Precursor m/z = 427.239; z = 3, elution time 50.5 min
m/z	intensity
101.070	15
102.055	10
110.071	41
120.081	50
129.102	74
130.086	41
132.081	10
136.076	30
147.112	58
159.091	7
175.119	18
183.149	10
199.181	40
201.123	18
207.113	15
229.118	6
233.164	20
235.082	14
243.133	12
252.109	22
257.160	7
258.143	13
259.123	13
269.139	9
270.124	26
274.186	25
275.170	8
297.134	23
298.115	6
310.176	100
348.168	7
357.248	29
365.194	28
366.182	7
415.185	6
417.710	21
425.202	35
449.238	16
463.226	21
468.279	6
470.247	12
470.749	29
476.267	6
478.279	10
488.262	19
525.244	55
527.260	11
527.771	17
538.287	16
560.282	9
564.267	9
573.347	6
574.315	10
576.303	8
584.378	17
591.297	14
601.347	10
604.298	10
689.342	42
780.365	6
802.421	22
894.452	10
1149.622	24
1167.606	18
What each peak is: y1-H2O at 129.102; y1 at 147.112; y6 at 689.342; y1-NH3 at 130.086; H immonium at 110.071; a2 at 199.181; internal-LNH at 365.194; y7 at 802.421; Q immonium at 101.070; y2-NH3 at 258.143; y8++ at 470.247; y9++ at 527.260; E immonium at 102.055; b4 at 478.279; y5 at 574.315; y2 at 275.170; y2-H2O at 257.160; b5-H2O at 573.347
Proposed peptide: LLNHLN[Deamidated]GEIQK
Estimated confidence: confident, 99%
Alternative assignments: none
PTMs: deamidation on N6
Formula: C56H94N16O18
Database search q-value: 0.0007
Order taken from the database: G7-I9

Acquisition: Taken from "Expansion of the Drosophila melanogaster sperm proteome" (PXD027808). In terms of species, the sample is from Drosophila melanogaster. For digestion, trypsin was used. Measured on Q Exactive.